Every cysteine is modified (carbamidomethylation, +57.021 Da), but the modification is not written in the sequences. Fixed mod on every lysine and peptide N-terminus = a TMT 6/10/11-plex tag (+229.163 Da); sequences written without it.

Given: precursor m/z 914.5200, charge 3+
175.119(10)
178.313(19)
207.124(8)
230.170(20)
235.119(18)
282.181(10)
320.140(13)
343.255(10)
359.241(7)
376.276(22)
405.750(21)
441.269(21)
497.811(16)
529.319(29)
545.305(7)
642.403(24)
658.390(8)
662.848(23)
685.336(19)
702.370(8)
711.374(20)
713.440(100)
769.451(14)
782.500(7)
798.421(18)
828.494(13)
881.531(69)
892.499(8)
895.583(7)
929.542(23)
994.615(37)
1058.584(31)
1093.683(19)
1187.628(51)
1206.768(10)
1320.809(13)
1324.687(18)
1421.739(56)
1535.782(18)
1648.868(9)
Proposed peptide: IADLAPAIVLNPHEETGILGEAIR
Confidence: 99%
Mods: only the fixed ones
Matched intensity: 82%
Cleavages seen: 18 of 23
Species: Arabidopsis thaliana
Neutral mass: 2740.538 Da
Assignments:
175.119 y1
207.124 int(PH-CO)
230.170 tag ion
235.119 int(PH)
282.181 int(LAP)
343.255 b1
359.241 y3
405.750 y8-H2O^2
529.319 b3
545.305 y5
642.403 b4
658.390 y6
662.848 y12^2
702.370 y13-H2O^2
711.374 y13^2
713.440 b5
769.451 b13-NH3^2
828.494 y8
881.531 b7
929.542 y9
994.615 b8
1058.584 y10
1093.683 b9
1187.628 y11
1206.768 b10
1320.809 b11
1324.687 y12
1421.739 y13
1535.782 y14
1648.868 y15

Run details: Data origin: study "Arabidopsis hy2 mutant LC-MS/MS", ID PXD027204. Source organism: Arabidopsis thaliana. Conditions of this sample: strain: Col-4; material: seedlings; genotype: wild type; medium: half-strength Murashige and Skoog, 1% sucrose, agar; fraction: 5. Digestion: trypsin. Fragmentation was carried out by HCD, with Orbitrap Fusion Lumos as the instrument.